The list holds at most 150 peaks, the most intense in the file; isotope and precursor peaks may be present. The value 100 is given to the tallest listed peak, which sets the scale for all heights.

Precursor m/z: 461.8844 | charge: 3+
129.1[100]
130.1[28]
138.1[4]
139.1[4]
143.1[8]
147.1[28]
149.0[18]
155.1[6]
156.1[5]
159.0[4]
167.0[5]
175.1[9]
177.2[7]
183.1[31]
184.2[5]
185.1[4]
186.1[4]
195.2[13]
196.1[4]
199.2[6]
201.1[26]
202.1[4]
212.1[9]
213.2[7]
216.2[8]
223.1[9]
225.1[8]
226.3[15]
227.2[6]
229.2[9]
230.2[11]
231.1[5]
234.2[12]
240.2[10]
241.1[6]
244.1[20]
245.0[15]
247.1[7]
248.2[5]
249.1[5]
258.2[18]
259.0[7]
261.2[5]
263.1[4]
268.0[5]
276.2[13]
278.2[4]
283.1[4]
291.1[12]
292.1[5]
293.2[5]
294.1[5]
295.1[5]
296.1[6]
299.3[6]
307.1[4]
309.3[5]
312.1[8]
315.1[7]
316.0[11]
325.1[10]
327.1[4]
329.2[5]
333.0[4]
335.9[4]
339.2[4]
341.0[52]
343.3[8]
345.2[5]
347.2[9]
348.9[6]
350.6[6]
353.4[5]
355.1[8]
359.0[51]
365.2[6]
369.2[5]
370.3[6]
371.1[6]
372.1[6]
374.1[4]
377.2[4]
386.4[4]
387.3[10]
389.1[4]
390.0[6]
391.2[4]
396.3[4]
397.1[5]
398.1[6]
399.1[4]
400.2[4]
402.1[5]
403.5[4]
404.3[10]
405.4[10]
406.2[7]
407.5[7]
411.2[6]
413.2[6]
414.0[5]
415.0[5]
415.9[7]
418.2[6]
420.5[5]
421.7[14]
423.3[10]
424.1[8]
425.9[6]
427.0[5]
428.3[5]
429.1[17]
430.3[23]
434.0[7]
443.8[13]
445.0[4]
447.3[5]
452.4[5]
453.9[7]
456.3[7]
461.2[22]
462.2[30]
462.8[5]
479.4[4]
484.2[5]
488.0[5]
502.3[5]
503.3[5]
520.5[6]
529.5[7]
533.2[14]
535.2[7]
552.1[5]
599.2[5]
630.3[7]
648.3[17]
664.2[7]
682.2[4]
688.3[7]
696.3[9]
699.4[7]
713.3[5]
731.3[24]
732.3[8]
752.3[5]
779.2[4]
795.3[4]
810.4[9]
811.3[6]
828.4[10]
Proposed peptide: EVTKES[Phospho]PKEEK [60%] / EVT[Phospho]KESPKEEK [35%]
The site of the modification is ambiguous.
Identified fragments for the leading candidate: y1-H2O (129.1), y1 (147.1), a2 (201.1), y4 (533.2), y2 (276.2), y5++ (316.0), y3-H2O (387.3), y7-H3PO4 (828.4), b2 (229.2), y5 (630.3)

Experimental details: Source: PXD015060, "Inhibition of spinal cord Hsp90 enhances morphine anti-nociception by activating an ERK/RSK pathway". The specimen is from Mus musculus. Sample details: material: spinal cord lysate; extract: SDS-PAGE gel slice, in-gel trypsin digest. MS instrument: Orbitrap Fusion Lumos. Fragments were measured at unit resolution, so match them within 0.5 m/z.